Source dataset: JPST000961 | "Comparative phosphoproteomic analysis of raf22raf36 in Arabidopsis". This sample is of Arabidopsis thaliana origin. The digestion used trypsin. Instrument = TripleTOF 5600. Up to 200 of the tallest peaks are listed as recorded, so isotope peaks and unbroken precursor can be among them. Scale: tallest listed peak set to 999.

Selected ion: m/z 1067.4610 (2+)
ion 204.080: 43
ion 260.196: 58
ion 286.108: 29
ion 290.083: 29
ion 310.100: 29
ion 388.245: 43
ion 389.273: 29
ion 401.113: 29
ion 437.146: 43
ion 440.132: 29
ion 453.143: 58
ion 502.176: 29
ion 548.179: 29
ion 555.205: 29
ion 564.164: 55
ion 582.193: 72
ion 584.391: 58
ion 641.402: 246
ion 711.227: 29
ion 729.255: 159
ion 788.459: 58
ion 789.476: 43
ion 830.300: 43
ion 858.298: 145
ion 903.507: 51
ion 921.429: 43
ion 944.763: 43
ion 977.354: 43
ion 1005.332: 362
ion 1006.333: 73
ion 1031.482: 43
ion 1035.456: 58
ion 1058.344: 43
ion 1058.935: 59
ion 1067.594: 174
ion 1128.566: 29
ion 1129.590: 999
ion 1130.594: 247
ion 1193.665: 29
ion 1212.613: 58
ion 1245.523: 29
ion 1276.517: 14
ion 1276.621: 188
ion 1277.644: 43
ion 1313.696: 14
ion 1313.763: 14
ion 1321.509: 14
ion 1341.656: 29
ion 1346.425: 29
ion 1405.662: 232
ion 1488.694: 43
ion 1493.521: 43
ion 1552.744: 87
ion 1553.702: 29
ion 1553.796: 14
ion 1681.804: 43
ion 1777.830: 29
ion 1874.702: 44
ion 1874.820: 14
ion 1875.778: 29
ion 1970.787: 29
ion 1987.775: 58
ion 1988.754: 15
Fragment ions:
mz,ion
260.20,y2 +IK
641.40,y7
788.46,y8 +F
903.51,y9 +D
1129.59,y11 +PE
1276.62,y12 +M(ox)
1405.66,y13 +E
1552.74,y14 +F
1681.80,y15 +E
453.14,b3 +YEC(cam)
582.19,b4 +E
729.26,b5 +F
858.30,b6 +E
1005.33,b7 +M(ox)
1493.52,b11
1874.70,b16
1987.78,b17 +I
830.30,a6
1035.46,parent-64^2+
1058.94,parent-17^2+
437.15,int C(cam)EF
1006.33,b7 M+1
1130.59,y11 M+1
Match: YEC(cam)EFEM(ox)PEDFGPVGAIK - 99%
PTMs: carbamidomethylation on C3 and oxidation on M7
Chemical formula: C95H136N20O32S2
Calculated mass: 2132.9071 Da
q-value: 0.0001
Neutral mass: 2132.907 Da